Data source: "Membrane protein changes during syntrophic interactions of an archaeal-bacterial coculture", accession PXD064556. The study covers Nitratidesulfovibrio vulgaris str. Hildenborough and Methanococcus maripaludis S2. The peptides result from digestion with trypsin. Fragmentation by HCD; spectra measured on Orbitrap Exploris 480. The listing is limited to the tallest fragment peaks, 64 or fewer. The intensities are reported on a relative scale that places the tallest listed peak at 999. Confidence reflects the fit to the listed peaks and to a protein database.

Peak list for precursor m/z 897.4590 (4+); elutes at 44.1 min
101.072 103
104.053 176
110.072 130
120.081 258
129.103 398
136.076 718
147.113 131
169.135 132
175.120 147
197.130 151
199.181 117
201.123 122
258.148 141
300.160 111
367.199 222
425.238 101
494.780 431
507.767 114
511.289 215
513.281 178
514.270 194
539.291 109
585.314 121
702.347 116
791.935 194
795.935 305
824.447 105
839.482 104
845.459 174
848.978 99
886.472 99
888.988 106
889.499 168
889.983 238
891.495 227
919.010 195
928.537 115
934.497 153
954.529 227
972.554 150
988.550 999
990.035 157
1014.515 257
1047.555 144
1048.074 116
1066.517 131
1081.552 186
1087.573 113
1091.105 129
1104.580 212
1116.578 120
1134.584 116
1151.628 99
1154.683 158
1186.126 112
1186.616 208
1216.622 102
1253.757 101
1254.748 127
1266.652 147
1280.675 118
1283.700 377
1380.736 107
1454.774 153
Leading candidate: DALLKESEQMAYNDAAFVPLHWEPLSWAARK
Assignment confidence: 0.90
Mods: none; Theoretical neutral mass: 3585.7715 Da; Matched intensity: 36%; Cleavages seen: 14 of 30; Protein match: Oligopeptide/dipeptide ABC transporter, periplasmic oligopeptide/dipeptide-binding protein (DVU_0169, Q72FP4); Location: 467-497; Organism: Nitratidesulfovibrio vulgaris; Residues the ladder does not order: D1-L3, L4-E8, M10-A11, P19-L20, H21-E23, P24-R30
What each peak is: 101.072 = Q immonium; 104.053 = M immonium; 110.072 = H immonium; 120.081 = F immonium; 129.103 = y1-H2O; 136.076 = Y immonium; 147.113 = y1; 300.160 = b3; 507.767 = b9^2; 795.935 = y13^2; 845.459 = y14^2; 886.472 = b8; 919.010 = y15^2; 928.537 = y8; 954.529 = y16^2; 990.035 = y17^2; 1014.515 = b9; 1047.555 = y18^2; 1104.580 = y19^2; 1186.126 = y20^2; 1380.736 = y11